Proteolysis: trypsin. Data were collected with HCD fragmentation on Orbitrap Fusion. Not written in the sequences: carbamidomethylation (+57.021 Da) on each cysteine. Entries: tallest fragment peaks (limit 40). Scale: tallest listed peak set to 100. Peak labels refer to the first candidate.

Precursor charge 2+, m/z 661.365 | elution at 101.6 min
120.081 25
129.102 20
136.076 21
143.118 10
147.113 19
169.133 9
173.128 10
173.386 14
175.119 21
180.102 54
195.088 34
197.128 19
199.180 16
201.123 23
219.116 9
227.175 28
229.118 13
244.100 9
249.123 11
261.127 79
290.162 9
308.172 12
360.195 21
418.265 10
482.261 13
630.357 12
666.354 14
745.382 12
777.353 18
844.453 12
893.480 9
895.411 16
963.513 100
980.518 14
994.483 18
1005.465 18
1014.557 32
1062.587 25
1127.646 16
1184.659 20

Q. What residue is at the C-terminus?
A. Arginine, symbol R.

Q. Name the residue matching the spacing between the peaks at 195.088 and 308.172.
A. The interval measures 113.084 and matches leucine or isoleucine (L/I), residue mass 113.084.

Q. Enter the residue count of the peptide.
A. 12 residues in total.

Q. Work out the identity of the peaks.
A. 195.088 (b2); 1014.557 (y9); 175.119 (y1); 1184.659 (y11); 1127.646 (y10); 630.357 (y5); 745.382 (y6); 308.172 (b3); 290.162 (b3-18)

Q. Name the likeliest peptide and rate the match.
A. HGIGVIDIVENR
Assignment confidence: 98%
Other possibilities: none found

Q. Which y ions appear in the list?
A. y1, y5, y6, y9, y10 and y11.